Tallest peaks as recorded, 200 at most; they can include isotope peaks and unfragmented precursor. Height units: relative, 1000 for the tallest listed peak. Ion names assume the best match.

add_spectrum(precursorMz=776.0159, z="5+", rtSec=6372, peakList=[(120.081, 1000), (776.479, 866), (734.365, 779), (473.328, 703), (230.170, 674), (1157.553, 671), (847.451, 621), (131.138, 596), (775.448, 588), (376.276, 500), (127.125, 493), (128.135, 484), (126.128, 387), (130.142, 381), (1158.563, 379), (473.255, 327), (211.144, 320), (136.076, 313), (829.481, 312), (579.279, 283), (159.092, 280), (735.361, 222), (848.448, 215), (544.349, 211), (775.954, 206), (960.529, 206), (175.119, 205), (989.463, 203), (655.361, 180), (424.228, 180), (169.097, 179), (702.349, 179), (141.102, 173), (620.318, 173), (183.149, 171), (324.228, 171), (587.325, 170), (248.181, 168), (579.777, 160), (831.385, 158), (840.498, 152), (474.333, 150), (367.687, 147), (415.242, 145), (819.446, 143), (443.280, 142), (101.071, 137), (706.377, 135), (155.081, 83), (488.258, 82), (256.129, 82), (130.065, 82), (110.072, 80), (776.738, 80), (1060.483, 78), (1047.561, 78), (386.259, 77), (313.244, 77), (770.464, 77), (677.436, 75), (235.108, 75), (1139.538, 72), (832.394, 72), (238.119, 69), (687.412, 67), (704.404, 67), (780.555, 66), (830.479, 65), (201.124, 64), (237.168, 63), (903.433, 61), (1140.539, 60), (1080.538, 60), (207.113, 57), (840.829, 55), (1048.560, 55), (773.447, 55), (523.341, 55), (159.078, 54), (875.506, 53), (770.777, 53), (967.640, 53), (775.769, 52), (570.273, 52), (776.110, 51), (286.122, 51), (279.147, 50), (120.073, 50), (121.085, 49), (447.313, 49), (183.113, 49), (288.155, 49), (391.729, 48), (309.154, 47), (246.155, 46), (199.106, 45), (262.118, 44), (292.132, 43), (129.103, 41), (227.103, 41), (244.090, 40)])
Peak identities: 175.119: y1 +R, 246.155: y2 +A, 488.258: y4 +NQ, 587.325: y5 +V, 702.349: y6 +D, 831.385: y7 +E, 989.463: y9 +SA, 1157.553: y11 +PA, 579.279: y11^2+, 473.255: b2 +(+229.16)-DQ, 620.318: b3 +F, 734.365: b4 +N, 847.451: b5 +L, 960.529: b6 +I, 1047.561: b7 +S, 1139.538: y11-H2O, 570.273: y11-H2O^2+, 141.102: internal PA-CO, 159.078: internal AS, 169.097: internal PA, 183.113: internal IS-H2O, 183.149: internal PL-CO, 201.124: internal IS, 207.113: internal SF-CO, 211.144: internal PL, 235.108: internal SF, 238.119: internal PAS-H2O, 244.090: internal GDA, 256.129: internal PAS, 262.118: internal FN, 324.228: internal PLL, 773.447: internal TQWK(+229.16), 101.071: imm. Q, 120.081: imm. F, 159.092: imm. W, 230.170: tag ion, 126.128: tag reporter, 127.125: tag reporter, 128.135: tag reporter, 130.142: tag reporter, 131.138: tag reporter, 121.085: imm. F iso1, 579.777: y11^2+ iso1, 832.394: y7 iso1, 848.448: b5 iso1, 1048.560: b7 iso1, 1140.539: y11-H2O iso1, 1158.563: y11 iso1
Putative IDs:
1. (+229.16)-DQFNLISFSGDATQWK(+229.16)PLLVPASAEDVNQAR (99%)
Calculated mass: 3875.0259 Da
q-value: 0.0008
Protein: Inter-alpha-trypsin inhibitor heavy chain 4 (ITIH4, A0ABI7XZM6)
Protein's organism: Felis catus
Observed mass: 3875.043 Da
Order taken from the database: D1-Q2, F8-V20, P21-A22, S23-A24, N28-Q29

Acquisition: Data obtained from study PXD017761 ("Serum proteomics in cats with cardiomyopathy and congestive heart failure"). Sample species: Felis catus. The study looks for serum protein biomarkers of feline primary cardiomyopathy with congestive heart failure. Serum from cats with cardiomyopathy and congestive heart failure, cats with asymptomatic cardiomyopathy and healthy cats was compared by TMT-based quantitative proteomics. Each run is a TMT sixplex pool of five samples plus a pooled internal standard. Peptides were generated by digestion with trypsin. The data come from Q Exactive.